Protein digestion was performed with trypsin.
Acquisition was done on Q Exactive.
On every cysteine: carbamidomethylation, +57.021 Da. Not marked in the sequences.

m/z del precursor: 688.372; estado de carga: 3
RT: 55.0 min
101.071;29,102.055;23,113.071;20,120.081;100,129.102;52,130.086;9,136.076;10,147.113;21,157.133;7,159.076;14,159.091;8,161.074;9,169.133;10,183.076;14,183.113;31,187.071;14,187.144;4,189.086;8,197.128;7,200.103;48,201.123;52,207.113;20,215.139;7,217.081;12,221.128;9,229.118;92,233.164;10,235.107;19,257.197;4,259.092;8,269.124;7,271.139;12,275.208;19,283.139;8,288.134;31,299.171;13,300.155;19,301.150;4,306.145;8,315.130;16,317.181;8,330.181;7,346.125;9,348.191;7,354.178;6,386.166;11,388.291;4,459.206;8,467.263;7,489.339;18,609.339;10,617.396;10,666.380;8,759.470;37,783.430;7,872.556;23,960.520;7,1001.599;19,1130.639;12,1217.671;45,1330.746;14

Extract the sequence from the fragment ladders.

The precursor's neutral mass is 2062.094 Da, given m/z 688.372 and charge 3+.

From the C-terminus, the y series, with water plus one proton (19.018) as its origin:
y1 147.113: +128.095 = K
y2 275.208: +128.095 = K
y3 388.291: +113.083 = L/I
y4 489.339: +101.048 = T
y5 617.396: +128.057 = Q
y7 759.470: +142.074 = tentatively A + A
y8 872.556: +113.086 = L/I
y9 1001.599: +129.043 = E
y10 1130.639: +129.040 = E
y11 1217.671: +87.032 = S
y12 1330.746: +113.075 = L/I
From: last y ion; to: whole peptide (MH+); difference: 732.36 = residues left unassigned

In the b series, reading runs from the N-terminus and begins at a proton (1.007):
b2 229.118: +228.111 = a mass that would fit D + L/I, or E + V, or M + P
b3 300.155: +71.037 = A

Across the two ladders, b 300.155 to the complement of y 1330.746: 433.21 = residues left unassigned

These steps get as far as [gap 228.111]A[gap 433.21]LSEEL[gap 142.074]QTLKK, leaving the gaps open. Any L could be I.

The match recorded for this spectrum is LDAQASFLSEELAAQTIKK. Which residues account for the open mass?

228.111 = LD (calculated 228.111)
433.21 = QASF (calculated 433.196)
142.074 = AA (calculated 142.074)
The peptide's calculated mass is 2062.095 Da.

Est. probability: 0.99
Explained peaks:
  101.071 imm(Q)
  102.055 imm(E)
  120.081 imm(F)
  129.102 y1-H2O
  130.086 y1-NH3
  147.113 y1
  159.076 int. AS
  187.071 int. DA
  187.144 int. TI-CO
  189.086 int. SE-CO
  197.128 int. TI-H2O
  200.103 int. AQ
  201.123 a2
  207.113 int. SF-CO
  215.139 int. TI
  217.081 int. SE
  229.118 b2
  235.107 int. SF
  257.197 y2-H2O
  259.092 int. EE
  271.139 int. AQA
  275.208 y2
  283.139 int. AQT-H2O
  288.134 int. ASF-H2O
  300.155 b3
  301.150 int. AQT
  306.145 int. ASF
  315.130 int. DAQ
  330.181 int. SFL-H2O
  346.125 int. SEE
  348.191 int. SFL
  386.166 int. DAQA
  388.291 y3
  459.206 int. LSEE
  489.339 y4
  609.339 y11^2+
  617.396 y5
  759.470 y7
  872.556 y8
  1001.599 y9
  1130.639 y10
  1217.671 y11
  1330.746 y12